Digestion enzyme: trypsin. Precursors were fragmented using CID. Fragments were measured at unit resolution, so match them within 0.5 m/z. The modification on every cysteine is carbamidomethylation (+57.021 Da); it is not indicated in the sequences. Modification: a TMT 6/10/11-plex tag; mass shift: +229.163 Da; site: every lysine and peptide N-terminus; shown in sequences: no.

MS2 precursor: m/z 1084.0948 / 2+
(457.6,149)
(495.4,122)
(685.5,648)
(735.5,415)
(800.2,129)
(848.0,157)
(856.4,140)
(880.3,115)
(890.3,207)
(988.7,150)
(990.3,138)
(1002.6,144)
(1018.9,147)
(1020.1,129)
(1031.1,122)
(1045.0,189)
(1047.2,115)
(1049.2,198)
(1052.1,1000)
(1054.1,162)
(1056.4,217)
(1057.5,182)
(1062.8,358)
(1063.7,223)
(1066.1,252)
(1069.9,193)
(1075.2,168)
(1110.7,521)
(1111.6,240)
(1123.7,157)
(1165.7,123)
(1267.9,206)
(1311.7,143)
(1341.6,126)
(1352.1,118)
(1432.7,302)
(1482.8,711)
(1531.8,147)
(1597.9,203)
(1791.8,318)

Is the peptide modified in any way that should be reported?
Modifications to report: none.

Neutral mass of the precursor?
Neutral mass: 2166.175 Da; formula: (m/z − 1.00728) × 2.

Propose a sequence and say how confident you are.
QVLDGNSNPYDVFLK
Probability correct: 99%
Could also be: -

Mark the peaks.
1482.8 -> y11, 685.5 -> b4, 1110.7 -> y7, 735.5 -> y4, 1791.8 -> b14, 1432.7 -> b11, 1111.6 -> y7 M+1, 1597.9 -> y12, 1075.2 -> prec-H2O 2+, 1531.8 -> b12, 1311.7 -> y9, 856.4 -> b6 or y13 2+

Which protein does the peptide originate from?
Discoidin domain-containing receptor 2 (Ddr2, Q62371), residues 139 to 153.

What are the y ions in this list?
y4, y7, y9, y11 and y12.

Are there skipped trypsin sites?
No site was missed.